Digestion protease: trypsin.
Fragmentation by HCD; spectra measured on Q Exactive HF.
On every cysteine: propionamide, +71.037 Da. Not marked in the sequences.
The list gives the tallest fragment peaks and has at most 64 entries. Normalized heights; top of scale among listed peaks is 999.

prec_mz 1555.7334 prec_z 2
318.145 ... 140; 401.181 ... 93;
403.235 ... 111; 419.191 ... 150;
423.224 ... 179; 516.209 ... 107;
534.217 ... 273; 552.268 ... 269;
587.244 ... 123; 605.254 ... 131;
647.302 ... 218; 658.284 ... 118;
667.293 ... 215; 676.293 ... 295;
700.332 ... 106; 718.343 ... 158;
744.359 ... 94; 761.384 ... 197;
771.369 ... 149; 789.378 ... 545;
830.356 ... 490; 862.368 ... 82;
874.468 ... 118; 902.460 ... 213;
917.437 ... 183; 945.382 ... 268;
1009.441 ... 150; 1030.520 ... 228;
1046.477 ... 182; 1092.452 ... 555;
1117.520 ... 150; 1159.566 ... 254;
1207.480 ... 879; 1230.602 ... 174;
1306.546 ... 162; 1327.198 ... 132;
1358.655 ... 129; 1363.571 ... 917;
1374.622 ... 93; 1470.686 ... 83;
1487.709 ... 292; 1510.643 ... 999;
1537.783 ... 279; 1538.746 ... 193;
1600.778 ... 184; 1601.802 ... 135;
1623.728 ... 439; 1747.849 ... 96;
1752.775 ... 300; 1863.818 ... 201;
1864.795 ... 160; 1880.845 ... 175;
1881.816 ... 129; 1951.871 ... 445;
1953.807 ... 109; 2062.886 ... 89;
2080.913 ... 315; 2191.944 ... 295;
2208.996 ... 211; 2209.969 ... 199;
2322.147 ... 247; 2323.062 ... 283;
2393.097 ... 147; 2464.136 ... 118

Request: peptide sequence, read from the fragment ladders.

The uncharged mass of the precursor at m/z 1555.7334 (2+) is 3109.452 Da.

The y series goes from the C-terminus, and its starting value is water plus a proton (19.018):
y ion 423.224: +404.206 = an open gap
y ion 552.268: +129.044 = E
y ion 667.293: +115.025 = D
y ion 830.356: +163.063 = Y
y ion 945.382: +115.026 = D
y ion 1092.452: +147.070 = F
y ion 1207.480: +115.028 = D
y ion 1306.546: +99.066 = V
y ion 1363.571: +57.025 = G
y ion 1510.643: +147.072 = F
y ion 1623.728: +113.085 = L/I
y ion 1752.775: +129.047 = E
y ion 1880.845: +128.070 = Q
y ion 1951.871: +71.026 = A
y ion 2080.913: +129.042 = E
y ion 2393.097: +312.184 = maybe R + R
y ion 2464.136: +71.039 = A
Spacing between the final y ion and MH+: 646.32 = an open gap

Start at 1.007 (a proton) and follow the b series from the N-terminus:
b ion 647.302: +646.295 = an open gap
b ion 718.343: +71.041 = A
b ion 789.378: +71.035 = A
b ion 902.460: +113.082 = L/I
b ion 1030.520: +128.060 = Q
b ion 1159.566: +129.046 = E
b ion 1230.602: +71.036 = A
b ion 1358.655: +128.053 = Q
b ion 1487.709: +129.054 = E
b ion 1600.778: +113.069 = L/I
b ion 1747.849: +147.071 = F

What the steps support is (646.295 Da)AALQEAQELFGVDFDYDE(404.206 Da); they leave the rest open. L is written for L/I.

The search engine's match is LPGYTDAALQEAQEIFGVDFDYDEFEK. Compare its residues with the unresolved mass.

- LPGYTD: calculated 646.296, observed 646.295
- FEK: calculated 404.206, observed 404.206
The peptide's calculated mass is 3109.408 Da.

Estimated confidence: good, 90%
Marked peaks: 1510.643: y_12+ | 1363.571: y_11+ | 1207.480: y_9+ | 1092.452: y_8+ | 789.378: b_8+ | 830.356: y_6+ | 1951.871: y_16+ | 1623.728: y_13+ | 2080.913: y_17+ | 1752.775: y_14+ | 2191.944: y_18-NH3+ | 1487.709: b_14+ | 534.217: int(PGYTD) | 552.268: y_4+ | 945.382: y_7+ | 1159.566: b_11+ | 1030.520: b_10+ | 647.302: b_6+ | 667.293: y_5+ | 902.460: b_9+ | 2208.996: y_18+ | 1863.818: y_15-NH3+ | 761.384: a_8+ | 1600.778: b_15+ | 423.224: y_3+ | 1880.845: y_15+ | 1230.602: b_12+ | 1306.546: y_10+ | 718.343: b_7+ | 419.191: int(PGYT) | 771.369: b_8-H2O+ | 2393.097: y_20+ | 318.145: int(PGY) | 605.254: int(PGYTDA) | 1358.655: b_13+ | 874.468: a_9+ | 2464.136: y_21+ | 700.332: b_7-H2O+ | 1747.849: b_16+ | 2062.886: y_17-H2O+ | 1470.686: b_14-NH3+